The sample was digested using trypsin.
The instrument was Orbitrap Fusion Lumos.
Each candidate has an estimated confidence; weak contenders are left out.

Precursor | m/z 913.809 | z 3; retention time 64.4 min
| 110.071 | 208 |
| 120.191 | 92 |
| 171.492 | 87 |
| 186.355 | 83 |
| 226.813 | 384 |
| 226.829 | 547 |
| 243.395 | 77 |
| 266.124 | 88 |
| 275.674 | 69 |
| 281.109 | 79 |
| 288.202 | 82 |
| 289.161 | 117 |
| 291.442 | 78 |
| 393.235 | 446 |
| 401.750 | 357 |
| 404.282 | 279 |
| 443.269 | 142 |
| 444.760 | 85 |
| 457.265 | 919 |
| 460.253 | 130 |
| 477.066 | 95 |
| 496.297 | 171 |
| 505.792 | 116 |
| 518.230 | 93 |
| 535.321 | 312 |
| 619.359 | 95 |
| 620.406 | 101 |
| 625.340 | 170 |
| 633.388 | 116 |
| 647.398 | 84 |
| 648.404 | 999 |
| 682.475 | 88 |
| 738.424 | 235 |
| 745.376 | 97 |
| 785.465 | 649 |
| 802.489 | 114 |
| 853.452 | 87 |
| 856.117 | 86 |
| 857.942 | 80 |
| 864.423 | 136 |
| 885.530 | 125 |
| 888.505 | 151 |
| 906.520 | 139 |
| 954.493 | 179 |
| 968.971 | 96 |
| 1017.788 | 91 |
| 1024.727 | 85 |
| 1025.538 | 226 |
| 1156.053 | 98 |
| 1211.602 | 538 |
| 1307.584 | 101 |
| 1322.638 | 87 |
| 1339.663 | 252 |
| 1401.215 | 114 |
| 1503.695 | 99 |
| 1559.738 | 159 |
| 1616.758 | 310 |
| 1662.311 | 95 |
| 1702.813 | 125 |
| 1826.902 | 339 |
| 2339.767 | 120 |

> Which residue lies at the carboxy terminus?
It is arginine (R).

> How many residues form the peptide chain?
22 residues long.

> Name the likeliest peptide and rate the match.
[TMTpro]-VMIHQPLGGYQGQ[Deamidated]ATDIEIHAR
ID confidence: 0.98

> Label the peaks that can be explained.
y4 = 496.297 | y5 = 625.340 | y6 = 738.424 | y7 = 853.452 | y8 = 954.493 | y9 = 1025.538 | y11 = 1211.602 | y12 = 1339.663 | y14 = 1559.738 | y15 = 1616.758 | y17 = 1826.902 | b1 = 404.282 | b2 = 535.321 | b3 = 648.404 | b4 = 785.465 | b4(2+) = 393.235 | b5(2+) = 457.265 | b6(2+) = 505.792 | b9(2+) = 619.359 | b13(2+) = 857.942 | y12-NH3 = 1322.638 | y18-H2O(2+) = 968.971 | a3 = 620.406 | int. HQ = 266.124 | immonium H = 110.071

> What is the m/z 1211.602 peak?
It is y11 at m/z 1211.602: the last 11 residues (GQATDIEIHAR), charge 1+.

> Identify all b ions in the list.
b1, b2, b3, b4, b5, b6, b9 and b13.